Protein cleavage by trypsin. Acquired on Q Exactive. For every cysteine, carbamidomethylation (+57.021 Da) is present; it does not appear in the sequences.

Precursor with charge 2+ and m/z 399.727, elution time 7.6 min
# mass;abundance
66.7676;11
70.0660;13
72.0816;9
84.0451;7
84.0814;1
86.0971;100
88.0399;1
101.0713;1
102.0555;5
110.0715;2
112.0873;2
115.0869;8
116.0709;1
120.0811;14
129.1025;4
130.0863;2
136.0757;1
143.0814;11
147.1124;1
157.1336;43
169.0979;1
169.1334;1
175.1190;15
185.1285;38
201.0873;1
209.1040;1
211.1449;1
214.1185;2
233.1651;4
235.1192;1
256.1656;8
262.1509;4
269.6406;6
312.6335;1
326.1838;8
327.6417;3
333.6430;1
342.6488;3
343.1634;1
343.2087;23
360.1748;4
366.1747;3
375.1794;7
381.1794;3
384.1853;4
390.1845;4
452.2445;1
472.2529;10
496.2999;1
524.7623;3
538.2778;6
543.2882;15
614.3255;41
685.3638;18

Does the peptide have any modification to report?
No.

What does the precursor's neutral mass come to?
797.439 Da; that is (m/z − 1.00728) times 2.

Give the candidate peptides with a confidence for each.
LAAAEPAR (secure, 99%)

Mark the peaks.
imm(L/I) (86.10), a2 (157.13), y6 (614.33), b2 (185.13), y3 (343.21), y7 (685.36), y5 (543.29), y1 (175.12), imm(P) (70.07), internal AA (143.08), y4 (472.25), internal AA-CO (115.09), b3 (256.17), y3-NH3 (326.18), imm(E-H2O) (84.05), imm(E) (102.06), imm(R-NH3) (112.09), internal AAA (214.12), internal PA (169.10), internal AAAE (343.16), internal AE (201.09)

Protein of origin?
PBS lyase HEAT-like repeat protein (MXAN_1397, Q1DCG9), residues 375 to 382.

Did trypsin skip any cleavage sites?
None.

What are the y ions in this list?
y1, y3, y4, y5, y6 and y7.

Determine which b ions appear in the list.
b2 and b3.